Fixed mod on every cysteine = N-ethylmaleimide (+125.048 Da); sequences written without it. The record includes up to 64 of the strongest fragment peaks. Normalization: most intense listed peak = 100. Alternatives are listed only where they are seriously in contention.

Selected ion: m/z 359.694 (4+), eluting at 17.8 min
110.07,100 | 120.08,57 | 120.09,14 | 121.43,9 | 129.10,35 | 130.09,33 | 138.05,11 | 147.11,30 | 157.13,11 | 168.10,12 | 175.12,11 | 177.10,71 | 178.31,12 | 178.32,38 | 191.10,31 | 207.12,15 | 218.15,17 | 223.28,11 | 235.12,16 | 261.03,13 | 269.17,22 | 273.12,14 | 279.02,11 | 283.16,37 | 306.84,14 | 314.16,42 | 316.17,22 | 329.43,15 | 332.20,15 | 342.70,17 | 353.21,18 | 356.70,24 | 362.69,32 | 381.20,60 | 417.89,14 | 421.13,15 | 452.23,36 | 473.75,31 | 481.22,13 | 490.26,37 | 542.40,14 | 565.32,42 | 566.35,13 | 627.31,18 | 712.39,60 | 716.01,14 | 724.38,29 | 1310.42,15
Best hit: RSHALFPHASNAK (high, 99%)
Modified residues: none | Elemental formula: C63H98N22O17 | Matched intensity: 69% | Bonds covered: 9 of 12 | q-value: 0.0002 | Order taken from the database: R1-H3, A9-S10
Peak assignments: 110.07 [immonium H], 120.08 [immonium F], 129.10 [y1-H2O], 130.09 [y1-NH3], 147.11 [y1], 191.10 [b3^2], 207.12 [internal PH-CO], 218.15 [y2], 235.12 [internal PH], 273.12 [internal ASN], 283.16 [b5^2], 314.16 [y6^2], 316.17 [b8^3], 332.20 [y3], 353.21 [a3], 356.70 [b6^2], 362.69 [y7^2], 381.20 [b3], 452.23 [b4], 473.75 [b8^2], 490.26 [y5], 565.32 [b5], 627.31 [y6], 712.39 [b6], 724.38 [y7]

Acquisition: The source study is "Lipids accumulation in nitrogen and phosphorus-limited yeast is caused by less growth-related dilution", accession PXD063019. The study covers Yarrowia lipolytica and Rhodotorula toruloides. Conditions of this sample: strain: IFO0880; material: cells; method: label-free data-dependent acquisition, Orbitrap Fusion Lumos. The digestion used trypsin. Precursor fragmentation: HCD.